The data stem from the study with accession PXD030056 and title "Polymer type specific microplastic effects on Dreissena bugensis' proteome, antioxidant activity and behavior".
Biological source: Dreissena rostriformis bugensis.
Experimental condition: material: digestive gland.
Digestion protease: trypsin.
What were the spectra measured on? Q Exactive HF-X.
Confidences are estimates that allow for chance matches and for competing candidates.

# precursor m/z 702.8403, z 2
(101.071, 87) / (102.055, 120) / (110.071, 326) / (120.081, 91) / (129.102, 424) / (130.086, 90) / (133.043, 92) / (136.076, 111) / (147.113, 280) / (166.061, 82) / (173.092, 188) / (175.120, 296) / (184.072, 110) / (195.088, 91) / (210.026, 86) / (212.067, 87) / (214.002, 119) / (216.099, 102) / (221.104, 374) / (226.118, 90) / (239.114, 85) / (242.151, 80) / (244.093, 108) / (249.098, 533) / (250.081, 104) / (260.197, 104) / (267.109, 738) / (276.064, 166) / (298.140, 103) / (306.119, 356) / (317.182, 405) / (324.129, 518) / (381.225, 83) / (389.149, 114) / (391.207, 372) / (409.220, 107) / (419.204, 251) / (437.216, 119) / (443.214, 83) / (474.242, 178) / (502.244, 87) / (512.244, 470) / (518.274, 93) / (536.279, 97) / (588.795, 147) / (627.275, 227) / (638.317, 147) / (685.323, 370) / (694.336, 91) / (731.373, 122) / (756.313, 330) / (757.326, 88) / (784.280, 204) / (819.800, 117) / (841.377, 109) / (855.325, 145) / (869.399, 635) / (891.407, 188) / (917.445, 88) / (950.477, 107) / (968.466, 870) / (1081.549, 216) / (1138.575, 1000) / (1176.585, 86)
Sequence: EHGIVLEDSYSR, high, 99%
Modified residues: none; Formula: C60H93N17O22; Explained intensity: 56%; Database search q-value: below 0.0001; From protein: Ankyrin (DPMN_032705, A0A9D4RI74); Residues whose order the peaks leave open: S9-S11
Labelled peaks: a1 (102.055), imm(H) (110.071), imm(Y) (136.076), y1 (175.120), internal-HG (195.088), a2 (239.114), b2-H2O (249.098), b2 (267.109), b3-H2O (306.119), b3 (324.129), a4 (409.220), b4-H2O (419.204), b4 (437.216), y4 (512.244), b5-H2O (518.274), b5 (536.279), y5 (627.275), y11^2 (638.317), y6 (756.313), y7 (869.399), y8 (968.466), y9 (1081.549), y10 (1138.575)